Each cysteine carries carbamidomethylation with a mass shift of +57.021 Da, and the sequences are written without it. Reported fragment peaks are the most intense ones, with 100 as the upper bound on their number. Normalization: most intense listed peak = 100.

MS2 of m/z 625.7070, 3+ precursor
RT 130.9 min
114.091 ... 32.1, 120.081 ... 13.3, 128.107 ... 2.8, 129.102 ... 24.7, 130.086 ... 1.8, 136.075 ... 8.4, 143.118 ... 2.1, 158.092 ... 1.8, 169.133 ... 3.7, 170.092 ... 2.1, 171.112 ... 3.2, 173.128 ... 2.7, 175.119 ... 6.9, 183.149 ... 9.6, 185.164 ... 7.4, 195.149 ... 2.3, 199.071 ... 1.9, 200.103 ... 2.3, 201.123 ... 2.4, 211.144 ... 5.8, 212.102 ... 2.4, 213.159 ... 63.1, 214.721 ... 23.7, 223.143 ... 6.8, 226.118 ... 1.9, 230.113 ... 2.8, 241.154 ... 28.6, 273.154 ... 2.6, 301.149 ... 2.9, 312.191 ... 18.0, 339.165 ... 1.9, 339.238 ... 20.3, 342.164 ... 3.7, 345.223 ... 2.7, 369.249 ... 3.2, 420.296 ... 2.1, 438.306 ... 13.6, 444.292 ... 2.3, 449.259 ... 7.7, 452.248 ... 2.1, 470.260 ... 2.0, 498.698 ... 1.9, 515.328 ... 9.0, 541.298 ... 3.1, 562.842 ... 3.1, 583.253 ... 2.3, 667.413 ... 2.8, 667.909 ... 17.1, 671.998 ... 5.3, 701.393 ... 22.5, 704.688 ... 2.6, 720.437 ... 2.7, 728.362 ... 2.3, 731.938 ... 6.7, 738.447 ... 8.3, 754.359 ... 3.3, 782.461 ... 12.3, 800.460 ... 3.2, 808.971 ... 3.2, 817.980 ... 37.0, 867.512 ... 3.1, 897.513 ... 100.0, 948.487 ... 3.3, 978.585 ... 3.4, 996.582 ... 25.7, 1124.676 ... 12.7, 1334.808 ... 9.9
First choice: (ac)-VVATGAPIKVPVGEAVLGR
Confidence: fair
Annotation:
897.513  y9
213.159  a2
817.980  y17^2
114.091  a1
241.154  b2
996.582  y10
701.393  y7
339.238  int. PIK
312.191  b3
667.909  y13^2
438.306  int. PIKV
1124.676  y11
782.461  y16^2
1334.808  y13
183.149  int. PI-CO
515.328  y5
449.259  y9^2
175.119  y1
223.143  b2-H2O
731.938  y15^2
211.144  int. PI
808.971  y17-H2O^2
171.112  int. VA
800.460  y8
867.512  y18^2
541.298  b6
562.842  y11^2
301.149  int. ATGA
230.113  int. ATG
345.223  y3
212.102  int. ATG-H2O
444.292  y4
452.248  b5-H2O
143.118  int. VA-CO
470.260  b5
226.118  int. GAP
158.092  y1-NH3

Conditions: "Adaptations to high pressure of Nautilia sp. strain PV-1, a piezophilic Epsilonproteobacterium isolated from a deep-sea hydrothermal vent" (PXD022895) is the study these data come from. The origin of the sample is Nautilia sp. PV-1. Sample details: strain: PV-1; material: cells; genome: NZ_CP026530. Protease used: trypsin. What were the spectra measured on? Q Exactive HF.